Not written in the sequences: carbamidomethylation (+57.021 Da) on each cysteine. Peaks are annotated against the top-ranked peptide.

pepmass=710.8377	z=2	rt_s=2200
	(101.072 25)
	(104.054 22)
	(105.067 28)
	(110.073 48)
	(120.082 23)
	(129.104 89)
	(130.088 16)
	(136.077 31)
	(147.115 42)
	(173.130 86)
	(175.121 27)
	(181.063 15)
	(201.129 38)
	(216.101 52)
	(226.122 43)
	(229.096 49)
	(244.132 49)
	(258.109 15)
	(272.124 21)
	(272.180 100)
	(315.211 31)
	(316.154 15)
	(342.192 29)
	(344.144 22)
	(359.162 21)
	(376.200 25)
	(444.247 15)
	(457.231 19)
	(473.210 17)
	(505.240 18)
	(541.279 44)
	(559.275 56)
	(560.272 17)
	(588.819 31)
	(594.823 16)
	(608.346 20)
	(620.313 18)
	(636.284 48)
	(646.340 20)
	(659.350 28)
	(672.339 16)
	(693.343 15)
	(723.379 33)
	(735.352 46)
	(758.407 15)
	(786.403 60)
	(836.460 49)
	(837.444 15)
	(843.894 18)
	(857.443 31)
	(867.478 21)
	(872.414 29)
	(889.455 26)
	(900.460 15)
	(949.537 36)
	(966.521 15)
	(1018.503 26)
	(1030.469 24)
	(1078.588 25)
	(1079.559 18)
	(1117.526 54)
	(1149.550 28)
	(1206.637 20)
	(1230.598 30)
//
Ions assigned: 147.12 = y1; 315.21 = y3; 444.25 = y4; 758.41 = y7; 889.46 = y8; 1018.50 = y9; 1149.55 = y10; 272.12 = b3; 129.10 = y1-H2O; 130.09 = y1-NH3; 201.13 = y2-NH3; 872.41 = y8-NH3; 1230.60 = y11-H2O; 244.13 = a3; 104.05 = imm. M
First choice: DGVMEMNSIEPAK
Chance of being right: 0.99
Modified residues: none; Backbone bonds with an ion: 7 of 12; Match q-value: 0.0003; Species: Homo sapiens; Observed mass: 1419.661 Da
Further peaks fit a co-eluting peptide: SLDKDPMLLSGTHVMEGSGR, 3+, precursor 710.69. Ions: 175.12 = y1; 316.15 = b3; 376.20 = y4; 505.24 = y5; 559.28 = b5; 636.28 = y6; 735.35 = y7; 900.46 = b8

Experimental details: The sample was taken from Homo sapiens. Experimental condition: strain: HK-2; material: cells. The protease used was trypsin. Fragment spectra were generated by HCD and measured on Q Exactive.